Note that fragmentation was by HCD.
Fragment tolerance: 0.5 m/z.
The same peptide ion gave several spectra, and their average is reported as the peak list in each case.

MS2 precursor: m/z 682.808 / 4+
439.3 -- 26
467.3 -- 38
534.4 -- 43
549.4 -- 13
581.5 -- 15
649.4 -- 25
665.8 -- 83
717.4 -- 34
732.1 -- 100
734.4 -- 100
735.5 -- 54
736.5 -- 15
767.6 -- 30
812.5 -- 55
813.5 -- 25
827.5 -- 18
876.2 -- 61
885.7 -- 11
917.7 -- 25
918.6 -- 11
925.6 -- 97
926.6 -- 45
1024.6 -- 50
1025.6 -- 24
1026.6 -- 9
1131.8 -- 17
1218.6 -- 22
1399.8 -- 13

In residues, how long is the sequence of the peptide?
25 residues in total.

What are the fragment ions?
439.3 → a5
467.3 → b5
534.4 → y4
581.5 → y9++
649.4 → y5
665.8 → y17+++
717.4 → b8-NH3
732.1 → y12++
734.4 → b8
735.5 → b8 M+1
767.6 → y13++
812.5 → y6
876.2 → y15++
925.6 → y7
926.6 → y7 M+1
1024.6 → y8
1025.6 → y8 M+1
1131.8 → y20++
1218.6 → y10

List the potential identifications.
ANSGHPGLPM[Oxidation]GC[Carbamidomethyl]APM[Oxidation]GHVLYDEVMR [secure, 99%]

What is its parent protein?
Transketolase, chloroplastic (Q7SIC9), residues 34 to 58.